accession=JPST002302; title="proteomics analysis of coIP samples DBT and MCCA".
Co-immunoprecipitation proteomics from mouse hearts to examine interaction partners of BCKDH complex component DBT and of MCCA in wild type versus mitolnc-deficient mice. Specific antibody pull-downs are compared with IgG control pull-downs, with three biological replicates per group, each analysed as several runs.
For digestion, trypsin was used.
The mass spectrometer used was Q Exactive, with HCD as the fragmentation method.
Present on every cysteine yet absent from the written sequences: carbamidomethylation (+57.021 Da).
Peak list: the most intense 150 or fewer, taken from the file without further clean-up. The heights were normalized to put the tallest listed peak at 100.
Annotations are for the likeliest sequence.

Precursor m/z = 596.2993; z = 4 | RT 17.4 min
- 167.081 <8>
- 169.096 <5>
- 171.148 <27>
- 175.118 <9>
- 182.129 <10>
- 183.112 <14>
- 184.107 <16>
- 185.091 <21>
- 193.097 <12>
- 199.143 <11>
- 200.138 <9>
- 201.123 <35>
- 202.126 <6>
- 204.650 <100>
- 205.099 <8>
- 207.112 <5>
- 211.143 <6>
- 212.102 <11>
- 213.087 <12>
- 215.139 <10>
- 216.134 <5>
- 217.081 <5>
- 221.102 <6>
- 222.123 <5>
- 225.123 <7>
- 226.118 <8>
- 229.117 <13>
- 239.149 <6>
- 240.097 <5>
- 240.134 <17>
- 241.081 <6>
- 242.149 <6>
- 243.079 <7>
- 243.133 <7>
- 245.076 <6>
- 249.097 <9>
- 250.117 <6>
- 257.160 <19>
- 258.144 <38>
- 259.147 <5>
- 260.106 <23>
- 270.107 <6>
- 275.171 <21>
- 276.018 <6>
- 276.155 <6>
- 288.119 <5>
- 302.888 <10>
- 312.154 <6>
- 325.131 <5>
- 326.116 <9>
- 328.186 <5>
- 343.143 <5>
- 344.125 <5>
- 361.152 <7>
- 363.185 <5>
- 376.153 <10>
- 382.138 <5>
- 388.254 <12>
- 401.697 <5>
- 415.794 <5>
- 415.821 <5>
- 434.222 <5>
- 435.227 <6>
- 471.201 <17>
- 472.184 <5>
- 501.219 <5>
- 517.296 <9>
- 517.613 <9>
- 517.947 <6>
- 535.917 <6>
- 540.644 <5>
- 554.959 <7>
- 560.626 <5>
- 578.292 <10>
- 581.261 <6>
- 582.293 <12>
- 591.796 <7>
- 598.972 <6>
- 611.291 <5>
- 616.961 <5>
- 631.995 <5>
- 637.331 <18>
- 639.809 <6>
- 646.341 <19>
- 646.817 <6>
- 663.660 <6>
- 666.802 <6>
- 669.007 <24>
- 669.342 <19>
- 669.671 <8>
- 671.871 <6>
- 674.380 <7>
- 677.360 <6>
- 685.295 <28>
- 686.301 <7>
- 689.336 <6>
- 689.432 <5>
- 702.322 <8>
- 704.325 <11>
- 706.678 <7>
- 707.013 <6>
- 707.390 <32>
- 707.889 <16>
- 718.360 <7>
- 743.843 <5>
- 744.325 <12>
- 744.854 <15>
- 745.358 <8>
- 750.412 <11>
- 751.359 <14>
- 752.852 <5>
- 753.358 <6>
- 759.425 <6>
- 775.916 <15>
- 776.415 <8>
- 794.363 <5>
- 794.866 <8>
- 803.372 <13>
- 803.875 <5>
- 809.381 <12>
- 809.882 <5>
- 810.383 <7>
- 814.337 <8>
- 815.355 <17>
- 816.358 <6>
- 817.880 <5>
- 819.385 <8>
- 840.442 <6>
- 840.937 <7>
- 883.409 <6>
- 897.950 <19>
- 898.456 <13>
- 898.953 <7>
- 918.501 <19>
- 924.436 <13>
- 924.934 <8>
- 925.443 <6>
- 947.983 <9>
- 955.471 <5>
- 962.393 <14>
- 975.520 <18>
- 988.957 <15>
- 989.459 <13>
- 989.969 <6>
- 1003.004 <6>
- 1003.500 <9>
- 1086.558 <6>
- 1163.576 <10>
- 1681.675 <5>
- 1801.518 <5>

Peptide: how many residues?
Residue count: 20.

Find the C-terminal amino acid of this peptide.
K = lysine.

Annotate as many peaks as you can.
y2 +QK at 275.171, y3 +L at 388.254, y4 +Q[Deamidated] at 517.296, y5 +E at 646.341, y6 +L at 759.425, y11++ at 671.871, y12++ +A at 707.390, y13++ +H at 775.916, y13+++ at 517.613, y14++ +E at 840.442, y14+++ at 560.626, y15++ +D at 897.950, y15+++ at 598.972, y16+++ +V at 631.995, y18+++ +MQ at 718.360, b3 +QTM at 361.152, y2-H2O at 257.160, y2-NH3 at 258.144, y17-NH3++ at 1003.004, b2-H2O at 212.102, b2-NH3 at 213.087, b3-H2O at 343.143, b3-NH3 at 344.125, b4-H2O at 471.201, b4-NH3 at 472.184, b6-H2O at 685.295, b7-H2O at 814.337, b12-H2O++ at 702.322, b13-H2O++ at 752.852, b14-H2O++ at 803.372, b16-H2O++ at 924.436, b17-H2O++ at 988.957, parent-H2O++++ at 591.796, internal-DEH at 382.138, y2-NH3 M+1 at 259.147, y13+++ M+1 at 517.947, b6-H2O M+1 at 686.301, y12++ M+1 at 707.889, b13-H2O++ M+1 at 753.358, y13++ M+1 at 776.415, b14-H2O++ M+1 at 803.875, y14++ M+1 at 840.937, y15++ M+1 at 898.456, y15++ M+2 at 898.953, b16-H2O++ M+1 at 924.934, b16-H2O++ M+2 at 925.443, b17-H2O++ M+1 at 989.459, b17-H2O++ M+2 at 989.969, y17-NH3++ M+1 at 1003.500

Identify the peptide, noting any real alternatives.
1. QTMQVDEHARPQTTLEQ[Deamidated]LQK (prob. 98%)

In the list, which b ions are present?
b3.

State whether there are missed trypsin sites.
Count: 0.